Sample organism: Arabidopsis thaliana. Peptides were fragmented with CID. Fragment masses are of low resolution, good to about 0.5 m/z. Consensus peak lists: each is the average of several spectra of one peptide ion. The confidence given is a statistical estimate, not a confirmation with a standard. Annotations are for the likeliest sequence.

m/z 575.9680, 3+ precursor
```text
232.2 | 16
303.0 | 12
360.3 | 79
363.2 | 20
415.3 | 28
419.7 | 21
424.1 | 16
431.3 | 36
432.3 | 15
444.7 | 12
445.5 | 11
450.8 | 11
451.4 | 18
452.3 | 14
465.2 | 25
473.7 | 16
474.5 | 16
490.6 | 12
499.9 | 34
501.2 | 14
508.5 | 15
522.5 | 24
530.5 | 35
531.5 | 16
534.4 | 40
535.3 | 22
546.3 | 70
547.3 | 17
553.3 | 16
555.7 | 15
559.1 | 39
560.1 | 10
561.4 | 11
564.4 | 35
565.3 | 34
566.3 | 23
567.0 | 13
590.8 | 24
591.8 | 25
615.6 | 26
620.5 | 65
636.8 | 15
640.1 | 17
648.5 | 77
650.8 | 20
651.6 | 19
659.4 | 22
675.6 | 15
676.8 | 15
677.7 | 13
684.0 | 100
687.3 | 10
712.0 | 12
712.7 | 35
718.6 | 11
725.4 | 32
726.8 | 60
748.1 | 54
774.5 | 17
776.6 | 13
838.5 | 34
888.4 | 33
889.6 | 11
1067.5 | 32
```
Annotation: 232.2 (y2 +GR) | 360.3 (y4 +GA) | 431.3 (y5 +A) | 546.3 (y6 +D) | 659.4 (y7 +L) | 774.5 (y8 +D) | 888.4 (y9 +N) | 444.7 (y9++) | 501.2 (y10++ +I) | 465.2 (b1 +(+304.21)-C(+57.02)) | 725.4 (b3 +LF) | 838.5 (b4 +I) | 1067.5 (b6 +ND) | 534.4 (b6++) | 590.8 (b7++ +L) | 648.5 (b8++ +D) | 684.0 (b9++ +A) | 712.7 (b10++ +G) | 748.1 (b11++ +A) | 776.6 (b12++ +G) | 547.3 (y6 isotope)
Candidate peptides:
- (+304.21)-C(+57.02)LFINDLDAGAGR [very strong]
Modified residues: an iTRAQ 8-plex tag on the N-terminus and carbamidomethylation on C1
Monoisotopic mass: 1724.8823 Da
Cleavages seen: 11 of 12
Taxon: Arabidopsis thaliana
Residues the ladder does not order: L2-F3